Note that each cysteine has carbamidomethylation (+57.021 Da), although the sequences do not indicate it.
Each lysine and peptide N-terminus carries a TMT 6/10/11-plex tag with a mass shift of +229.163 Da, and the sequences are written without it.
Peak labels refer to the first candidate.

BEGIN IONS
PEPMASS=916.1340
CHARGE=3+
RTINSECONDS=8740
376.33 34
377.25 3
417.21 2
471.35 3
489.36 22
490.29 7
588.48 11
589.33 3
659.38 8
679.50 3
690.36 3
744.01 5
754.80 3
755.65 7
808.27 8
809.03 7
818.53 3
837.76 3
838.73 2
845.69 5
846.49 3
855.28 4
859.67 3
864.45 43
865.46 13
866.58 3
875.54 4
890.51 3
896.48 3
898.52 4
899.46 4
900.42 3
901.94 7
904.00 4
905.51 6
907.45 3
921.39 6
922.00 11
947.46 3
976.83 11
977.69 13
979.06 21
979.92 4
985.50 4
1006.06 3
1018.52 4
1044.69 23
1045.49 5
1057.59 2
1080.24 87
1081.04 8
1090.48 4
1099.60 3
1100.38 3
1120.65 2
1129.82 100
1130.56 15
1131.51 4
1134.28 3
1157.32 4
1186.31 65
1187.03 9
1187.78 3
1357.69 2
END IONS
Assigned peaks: 376.33 = y1 +K, 489.36 = y2 +L, 588.48 = y3 +V, 659.38 = y4 +A, 905.51 = y6 +DM, 1018.52 = y7 +L, 859.67 = y13++, 1357.69 = b9, 679.50 = b9++, 744.01 = b10++ +E, 921.39 = b13++ +ELL, 979.06 = b14++ +D, 1044.69 = b15++ +M, 1080.24 = b16++ +A, 1129.82 = b17++ +V, 1186.31 = b18++ +L, 471.35 = y2-H2O, 377.25 = y1 isotope, 490.29 = y2 isotope, 589.33 = y3 isotope
Top candidate: YYQSEEQAEEELLDMAVLK (confidence 90%)
Mods: only the fixed ones
Formula: C116[13C]8H194N24[15N]2O41S
Monoisotopic mass: 2745.3825 Da
Mass error: -0.8 ppm
Share of listed intensity explained: 61%
Bond coverage: 10 of 18
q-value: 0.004
Observed mass: 2745.380 Da
Peptide ends: one end was not made by the enzyme
Stretches of unproven order: Y1-E6, Q7-E9, E11-L12

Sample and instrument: The sample was prepared from Homo sapiens. Experimental condition: fraction: 17. Protein digestion was performed with trypsin. Note that the data were acquired on Orbitrap Fusion Lumos with CID fragmentation. Fragment masses are of low resolution, good to about 0.5 m/z.